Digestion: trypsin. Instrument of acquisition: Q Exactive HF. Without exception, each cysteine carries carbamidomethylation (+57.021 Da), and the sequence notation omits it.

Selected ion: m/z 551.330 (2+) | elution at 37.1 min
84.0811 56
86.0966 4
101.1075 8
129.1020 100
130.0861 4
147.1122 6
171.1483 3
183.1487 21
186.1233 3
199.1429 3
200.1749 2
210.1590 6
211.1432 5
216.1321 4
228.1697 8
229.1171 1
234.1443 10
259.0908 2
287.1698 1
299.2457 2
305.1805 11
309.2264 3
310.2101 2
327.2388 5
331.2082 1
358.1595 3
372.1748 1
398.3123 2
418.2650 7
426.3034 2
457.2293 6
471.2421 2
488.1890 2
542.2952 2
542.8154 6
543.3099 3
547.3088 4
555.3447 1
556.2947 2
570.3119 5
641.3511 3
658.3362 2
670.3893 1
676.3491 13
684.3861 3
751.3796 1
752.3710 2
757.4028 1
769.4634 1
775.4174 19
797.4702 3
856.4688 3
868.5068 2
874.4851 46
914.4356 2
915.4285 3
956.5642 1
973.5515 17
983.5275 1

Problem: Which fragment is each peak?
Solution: 147.1122 = y1 +K; 234.1443 = y2 +S; 305.1805 = y3 +A; 418.2650 = y4 +I; 547.3088 = y5 +E; 676.3491 = y6 +E; 775.4174 = y7 +V; 874.4851 = y8 +V; 973.5515 = y9 +V; 228.1697 = b2 +KV; 327.2388 = b3 +V; 426.3034 = b4 +V; 555.3447 = b5 +E; 684.3861 = b6 +E; 797.4702 = b7 +I; 868.5068 = b8 +A; 129.1020 = y1-H2O; 130.0861 = y1-NH3; 216.1321 = y2-H2O; 287.1698 = y3-H2O; 658.3362 = y6-H2O; 757.4028 = y7-H2O; 856.4688 = y8-H2O; 210.1590 = b2-H2O; 211.1432 = b2-NH3; 309.2264 = b3-H2O; 310.2101 = b3-NH3; 101.1075 = a1; 200.1749 = a2; 299.2457 = a3; 398.3123 = a4; 542.8154 = parent-NH3^2+; 171.1483 = internal VV-CO; 199.1429 = internal VV; 229.1171 = internal VE; 259.0908 = internal EE; 358.1595 = internal VEE; 372.1748 = internal EEI; 457.2293 = internal VVEE; 471.2421 = internal VEEI; 84.0811 = Imm-K-NH3; 86.0966 = Imm-L/I

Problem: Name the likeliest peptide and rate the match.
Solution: KVVVEEIASK (prob. 99%)

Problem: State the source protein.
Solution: Large ribosomal subunit protein uL10 (rplJ, A0ABM5M3K1), residues 9 to 18.

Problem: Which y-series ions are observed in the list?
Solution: y1, y2, y3, y4, y5, y6, y7, y8 and y9.

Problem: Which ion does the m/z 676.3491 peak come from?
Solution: The peak at m/z 676.3491 is the ion y6, which here means the last 6 residues (EEIASK), charge 1+.

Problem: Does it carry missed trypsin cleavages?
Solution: Cleavage was missed after K1, for a total of 1.